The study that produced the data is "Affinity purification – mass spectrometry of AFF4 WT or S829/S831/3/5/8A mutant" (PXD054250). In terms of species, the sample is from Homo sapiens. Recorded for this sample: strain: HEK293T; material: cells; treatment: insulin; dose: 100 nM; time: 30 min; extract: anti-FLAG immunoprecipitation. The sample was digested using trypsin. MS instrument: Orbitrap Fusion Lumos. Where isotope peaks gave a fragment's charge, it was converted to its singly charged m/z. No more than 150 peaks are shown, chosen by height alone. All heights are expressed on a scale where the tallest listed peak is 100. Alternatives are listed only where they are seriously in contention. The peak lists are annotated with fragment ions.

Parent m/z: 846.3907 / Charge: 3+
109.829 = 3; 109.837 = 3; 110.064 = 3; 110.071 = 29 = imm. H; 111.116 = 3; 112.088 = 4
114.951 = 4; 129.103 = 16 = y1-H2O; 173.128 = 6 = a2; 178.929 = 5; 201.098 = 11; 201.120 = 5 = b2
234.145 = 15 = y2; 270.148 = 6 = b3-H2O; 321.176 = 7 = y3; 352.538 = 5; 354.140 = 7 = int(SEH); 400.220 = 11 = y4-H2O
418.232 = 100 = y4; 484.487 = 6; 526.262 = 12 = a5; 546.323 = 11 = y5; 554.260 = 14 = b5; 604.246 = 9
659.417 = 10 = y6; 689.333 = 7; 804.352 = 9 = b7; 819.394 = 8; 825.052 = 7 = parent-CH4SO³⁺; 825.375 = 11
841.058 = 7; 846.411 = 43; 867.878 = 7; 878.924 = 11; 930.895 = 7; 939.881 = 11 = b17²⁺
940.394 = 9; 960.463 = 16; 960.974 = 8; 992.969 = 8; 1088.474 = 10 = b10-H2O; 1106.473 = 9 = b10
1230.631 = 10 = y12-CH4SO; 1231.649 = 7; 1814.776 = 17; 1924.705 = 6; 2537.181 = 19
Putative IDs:
1. LSSEHYSSQSHGNSM[Oxidation]TELKPSSK: high, 90%
Mods: oxidation on M15; Chemical formula: C104H165N31O41S; Calculated mass: 2536.1500 Da; Precursor mass error: +0.1 ppm; Protein: AF4/FMR2 family member 4 (AFF4, Q9UHB7); Protein positions: 270-292; Order taken from the database: L1-S2, S3-H5, Y6-S7, S8-S10, H11-E17, S22-K23